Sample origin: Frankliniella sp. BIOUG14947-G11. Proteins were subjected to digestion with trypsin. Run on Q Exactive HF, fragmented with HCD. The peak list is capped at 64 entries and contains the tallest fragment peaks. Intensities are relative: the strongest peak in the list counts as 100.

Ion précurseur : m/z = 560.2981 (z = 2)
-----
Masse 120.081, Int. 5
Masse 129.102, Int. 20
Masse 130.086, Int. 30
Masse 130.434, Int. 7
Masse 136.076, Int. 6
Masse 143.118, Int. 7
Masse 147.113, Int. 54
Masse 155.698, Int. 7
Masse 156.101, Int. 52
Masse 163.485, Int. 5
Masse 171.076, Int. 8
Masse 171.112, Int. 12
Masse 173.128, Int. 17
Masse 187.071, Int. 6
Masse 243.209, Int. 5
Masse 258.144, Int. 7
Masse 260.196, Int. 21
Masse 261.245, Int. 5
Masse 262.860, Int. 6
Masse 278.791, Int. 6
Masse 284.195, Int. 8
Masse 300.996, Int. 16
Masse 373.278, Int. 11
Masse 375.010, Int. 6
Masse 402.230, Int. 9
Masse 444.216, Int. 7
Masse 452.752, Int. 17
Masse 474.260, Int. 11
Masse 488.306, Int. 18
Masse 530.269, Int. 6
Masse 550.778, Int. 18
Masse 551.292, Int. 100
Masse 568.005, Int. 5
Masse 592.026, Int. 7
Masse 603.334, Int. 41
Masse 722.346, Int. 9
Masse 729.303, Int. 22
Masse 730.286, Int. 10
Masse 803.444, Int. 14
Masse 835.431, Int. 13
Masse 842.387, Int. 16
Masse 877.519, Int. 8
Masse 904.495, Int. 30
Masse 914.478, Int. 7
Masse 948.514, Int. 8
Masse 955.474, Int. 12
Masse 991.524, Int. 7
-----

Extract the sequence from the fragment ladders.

The precursor at m/z 560.2981 with charge 2+ has a neutral mass of 1118.582 Da.

The y series goes from the C-terminus, and its starting value is water plus a proton (19.018):
y1 147.113: +128.095 = K
y2 260.196: +113.083 = L/I
y3 373.278: +113.082 = L/I
y4 488.306: +115.028 = D
y5 603.334: +115.028 = D
y ion 803.444: +200.110 = a gap that could be L/I + S, or T + V
y ion 904.495: +101.051 = T
y ion 991.524: +87.029 = S
Beyond the last y ion, up to the whole peptide (MH+): 128.06 = Q

That gives QST(200.110 Da)DDLLK; these steps do not settle the rest. Each L may be isoleucine.

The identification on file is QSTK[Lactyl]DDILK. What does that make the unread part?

The gap of 200.110 is K[Lactyl], calculated 200.116.
Total: 1118.582 Da calculated, 1118.582 Da from the precursor.

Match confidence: 90%
Peak assignments: prec-H2O²⁺ (551.292); y1 (147.113); y5 (603.334); y7 (904.495); y1-NH3 (130.086); b6-H2O (729.303); y2 (260.196); y1-H2O (129.102); y4 (488.306); y7²⁺ (452.752); b7-H2O (842.387); y6 (803.444); b8-H2O (955.474); y3 (373.278); b6-NH3 (730.286); y6²⁺ (402.230); y8 (991.524)